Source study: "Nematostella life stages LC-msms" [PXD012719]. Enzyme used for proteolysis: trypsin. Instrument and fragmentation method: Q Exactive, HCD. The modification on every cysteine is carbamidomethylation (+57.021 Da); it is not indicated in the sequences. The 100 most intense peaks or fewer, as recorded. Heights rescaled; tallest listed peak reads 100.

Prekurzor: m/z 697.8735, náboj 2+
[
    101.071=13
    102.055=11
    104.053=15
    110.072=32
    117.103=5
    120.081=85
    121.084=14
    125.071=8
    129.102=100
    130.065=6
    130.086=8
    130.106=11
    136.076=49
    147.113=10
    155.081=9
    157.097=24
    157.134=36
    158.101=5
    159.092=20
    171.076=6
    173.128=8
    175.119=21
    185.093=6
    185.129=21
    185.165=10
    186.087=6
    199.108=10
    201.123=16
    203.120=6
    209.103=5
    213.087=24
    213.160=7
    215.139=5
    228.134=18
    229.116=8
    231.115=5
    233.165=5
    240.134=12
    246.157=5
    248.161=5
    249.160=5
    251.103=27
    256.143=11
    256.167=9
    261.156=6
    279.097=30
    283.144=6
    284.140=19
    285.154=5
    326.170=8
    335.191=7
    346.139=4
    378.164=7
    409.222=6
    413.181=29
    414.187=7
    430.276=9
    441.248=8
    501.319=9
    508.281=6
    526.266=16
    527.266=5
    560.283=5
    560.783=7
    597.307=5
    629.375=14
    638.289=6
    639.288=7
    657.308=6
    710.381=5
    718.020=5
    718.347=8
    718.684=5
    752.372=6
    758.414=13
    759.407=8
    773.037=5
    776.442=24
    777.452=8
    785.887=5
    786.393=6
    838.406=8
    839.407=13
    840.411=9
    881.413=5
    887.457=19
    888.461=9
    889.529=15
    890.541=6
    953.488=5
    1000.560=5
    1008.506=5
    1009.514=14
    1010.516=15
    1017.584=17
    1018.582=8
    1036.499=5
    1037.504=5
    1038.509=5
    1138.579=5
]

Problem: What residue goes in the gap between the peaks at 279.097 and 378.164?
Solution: The difference is 99.067, which corresponds to valine (V), residue mass 99.068.

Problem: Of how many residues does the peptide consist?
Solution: 11 residues.

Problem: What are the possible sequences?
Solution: DYVQIFNNILR
Confidence: 99%

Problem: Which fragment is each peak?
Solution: y1 175.119, y5 629.375, y6 776.442, y7 889.529, y8 1017.584, b2 279.097, b3 378.164, y8-NH3 1000.560, a2 251.103, immonium Q 101.071, immonium F 120.081, immonium Y 136.076, immonium F isotope 121.084, y8 isotope 1018.582

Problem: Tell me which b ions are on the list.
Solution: b2 and b3.

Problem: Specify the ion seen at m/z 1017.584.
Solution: You are looking at y8 at m/z 1017.584, which corresponds to the last 8 residues (QIFNNILR), charge 1+.

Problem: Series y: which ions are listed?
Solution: y1, y5, y6, y7 and y8.

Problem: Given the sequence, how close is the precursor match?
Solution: The calculated value is m/z 697.8750, and the resulting error is -2.1 ppm.